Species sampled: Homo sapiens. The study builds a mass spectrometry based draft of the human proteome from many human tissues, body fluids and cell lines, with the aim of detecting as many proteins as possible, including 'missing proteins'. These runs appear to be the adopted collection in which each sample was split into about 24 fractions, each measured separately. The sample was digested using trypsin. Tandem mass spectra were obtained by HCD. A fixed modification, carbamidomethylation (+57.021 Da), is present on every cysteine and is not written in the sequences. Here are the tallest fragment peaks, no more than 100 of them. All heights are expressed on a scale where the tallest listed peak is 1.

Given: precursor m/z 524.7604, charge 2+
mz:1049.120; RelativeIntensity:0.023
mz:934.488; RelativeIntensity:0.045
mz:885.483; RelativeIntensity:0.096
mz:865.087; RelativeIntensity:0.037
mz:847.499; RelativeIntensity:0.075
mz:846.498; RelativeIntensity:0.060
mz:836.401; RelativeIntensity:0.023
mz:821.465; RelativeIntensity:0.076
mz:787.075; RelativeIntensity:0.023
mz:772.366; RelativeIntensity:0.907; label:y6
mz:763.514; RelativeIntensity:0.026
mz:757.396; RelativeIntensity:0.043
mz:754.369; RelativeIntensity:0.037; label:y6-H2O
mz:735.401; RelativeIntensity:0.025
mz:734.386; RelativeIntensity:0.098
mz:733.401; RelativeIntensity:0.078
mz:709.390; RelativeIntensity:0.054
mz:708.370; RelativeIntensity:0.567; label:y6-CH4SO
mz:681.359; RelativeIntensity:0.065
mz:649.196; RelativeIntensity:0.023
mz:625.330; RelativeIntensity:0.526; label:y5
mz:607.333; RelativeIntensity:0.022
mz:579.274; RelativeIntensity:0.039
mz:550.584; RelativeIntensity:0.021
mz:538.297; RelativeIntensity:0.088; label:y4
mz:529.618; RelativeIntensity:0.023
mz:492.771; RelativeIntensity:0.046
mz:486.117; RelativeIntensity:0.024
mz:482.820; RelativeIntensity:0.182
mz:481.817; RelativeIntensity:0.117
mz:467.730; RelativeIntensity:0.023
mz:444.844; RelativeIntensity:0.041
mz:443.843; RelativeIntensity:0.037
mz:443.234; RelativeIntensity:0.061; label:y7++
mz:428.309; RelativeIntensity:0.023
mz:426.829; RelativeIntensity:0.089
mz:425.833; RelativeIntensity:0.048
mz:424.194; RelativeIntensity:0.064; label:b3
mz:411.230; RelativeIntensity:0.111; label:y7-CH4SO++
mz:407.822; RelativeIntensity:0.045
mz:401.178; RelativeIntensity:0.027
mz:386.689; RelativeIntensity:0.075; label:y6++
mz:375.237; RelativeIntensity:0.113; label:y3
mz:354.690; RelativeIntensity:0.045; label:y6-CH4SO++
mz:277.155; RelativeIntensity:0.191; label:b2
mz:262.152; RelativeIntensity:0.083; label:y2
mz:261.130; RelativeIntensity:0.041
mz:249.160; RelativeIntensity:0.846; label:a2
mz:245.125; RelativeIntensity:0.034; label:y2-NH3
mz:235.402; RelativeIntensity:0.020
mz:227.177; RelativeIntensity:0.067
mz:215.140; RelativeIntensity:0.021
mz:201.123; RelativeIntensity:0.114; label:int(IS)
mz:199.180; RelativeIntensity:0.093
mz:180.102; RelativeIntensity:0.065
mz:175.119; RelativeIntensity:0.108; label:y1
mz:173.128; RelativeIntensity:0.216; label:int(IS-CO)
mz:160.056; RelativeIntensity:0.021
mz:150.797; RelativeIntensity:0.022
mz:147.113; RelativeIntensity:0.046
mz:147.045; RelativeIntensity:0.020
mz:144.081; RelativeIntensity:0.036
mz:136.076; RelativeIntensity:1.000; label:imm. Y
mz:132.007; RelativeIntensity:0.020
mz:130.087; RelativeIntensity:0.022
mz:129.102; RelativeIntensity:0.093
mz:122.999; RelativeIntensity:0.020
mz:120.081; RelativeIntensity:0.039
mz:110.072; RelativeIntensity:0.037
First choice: YIM[Oxidation]SYISR - almost certain
Calculated mass: 1047.5059 Da
Error: +0.3 ppm
Matched intensity: 69%
Backbone bonds with an ion: 7 of 7
Protein match: Unconventional myosin-Ie (MYO1E, Q12965)
Protein positions: 124-131
Precursor neutral mass: 1047.506 Da
Residues whose order the peaks leave open: none